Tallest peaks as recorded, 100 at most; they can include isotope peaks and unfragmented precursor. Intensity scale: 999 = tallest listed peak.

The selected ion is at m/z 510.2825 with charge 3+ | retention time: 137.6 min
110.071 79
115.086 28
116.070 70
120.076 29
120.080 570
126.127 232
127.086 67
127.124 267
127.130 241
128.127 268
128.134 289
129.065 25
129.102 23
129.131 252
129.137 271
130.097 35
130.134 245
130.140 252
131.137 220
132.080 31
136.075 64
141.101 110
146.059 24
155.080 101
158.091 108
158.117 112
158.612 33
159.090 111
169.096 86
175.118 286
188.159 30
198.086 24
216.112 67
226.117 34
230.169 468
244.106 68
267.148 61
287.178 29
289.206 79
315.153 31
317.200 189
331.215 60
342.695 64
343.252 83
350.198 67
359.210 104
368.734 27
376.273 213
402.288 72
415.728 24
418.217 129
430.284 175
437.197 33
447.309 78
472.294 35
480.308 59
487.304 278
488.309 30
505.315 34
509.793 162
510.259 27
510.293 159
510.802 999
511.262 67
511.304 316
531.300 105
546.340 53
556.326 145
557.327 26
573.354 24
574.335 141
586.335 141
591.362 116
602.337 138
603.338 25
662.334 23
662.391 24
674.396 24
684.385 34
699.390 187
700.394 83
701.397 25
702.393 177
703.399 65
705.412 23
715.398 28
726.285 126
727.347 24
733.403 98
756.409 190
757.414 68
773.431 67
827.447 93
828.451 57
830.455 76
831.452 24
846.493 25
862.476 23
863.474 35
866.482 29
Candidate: (+229.16)-SLGSQAGPALGWR
ID confidence: high, 99%
Could also be: none close
Formula: C65[13C]4H110N19[15N]O19
Precursor error: -6.8 ppm
Residues whose order the peaks leave open: G11-W12
Interpreted peaks:
y1: 175.118
y3: 418.217
y4: 531.300
y5: 602.337
y6: 699.390
y6++: 350.198
y7: 756.409
y8: 827.447
b1: 317.200
b2: 430.284
b3: 487.304
b4: 574.335
b5: 702.393
b6: 773.431
b7: 830.455
y1-NH3: 158.091
b4-H2O: 556.326
b5-H2O: 684.385
a1: 289.206
a2: 402.288
a4: 546.340
a5: 674.396
GP-CO internal: 127.086
AG internal: 129.065
PA-CO internal: 141.101
GP internal: 155.080
PA internal: 169.096
GW-CO internal: 216.112
AGP internal: 226.117
GW internal: 244.106
Imm-W: 159.090
tag ion: 230.169
reporter: 126.127
reporter: 127.124
reporter: 127.130
reporter: 128.127
reporter: 128.134
reporter: 129.131
reporter: 129.137
reporter: 130.134
reporter: 130.140
reporter: 131.137
b3 M+1: 488.309
b4-H2O M+1: 557.327
y5 M+1: 603.338
y6 M+1: 700.394
y6 M+2: 701.397
b5 M+1: 703.399
y7 M+1: 757.414
y8 M+1: 828.451
b7 M+1: 831.452

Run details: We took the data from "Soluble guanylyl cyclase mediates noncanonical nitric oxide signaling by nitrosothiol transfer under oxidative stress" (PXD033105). The study covers Mus musculus and Rattus norvegicus. The study asks how soluble guanylyl cyclase (GC1) alpha subunit transfers nitrosothiols to other proteins (transnitrosation) under oxidative stress, including to oxidized thioredoxin 1 and RhoA. Cysteine S-nitrosation targets were identified by TMT-labelled quantitative proteomics with biotin-switch enrichment of modified peptides. The peptides result from digestion with trypsin. Acquisition instrument: Q Exactive HF.